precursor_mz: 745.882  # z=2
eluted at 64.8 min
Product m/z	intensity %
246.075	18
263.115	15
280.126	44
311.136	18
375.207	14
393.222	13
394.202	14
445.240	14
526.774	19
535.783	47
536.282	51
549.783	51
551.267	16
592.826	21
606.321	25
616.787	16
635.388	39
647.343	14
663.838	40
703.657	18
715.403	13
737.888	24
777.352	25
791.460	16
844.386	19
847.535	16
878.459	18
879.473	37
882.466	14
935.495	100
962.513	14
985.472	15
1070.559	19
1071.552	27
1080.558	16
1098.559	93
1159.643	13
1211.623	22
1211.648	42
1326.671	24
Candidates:
* LITHGLGGEGYLNF, likely
Neutral mass: 1489.749 Da
Peaks accounted for: 280.13 -> y2 | 635.39 -> b6 | 878.46 -> b9 | 935.50 -> b10 | 1098.56 -> b11 | 549.78 -> b11++ | 1211.65 -> b12 | 606.32 -> b12++ | 1080.56 -> b11-H2O | 1070.56 -> a11

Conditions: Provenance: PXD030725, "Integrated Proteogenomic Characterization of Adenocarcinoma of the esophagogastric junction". Derived from Homo sapiens. Sample details: material: esophagogastric junction tissue. Digestion protease: trypsin. MS instrument: autoflex.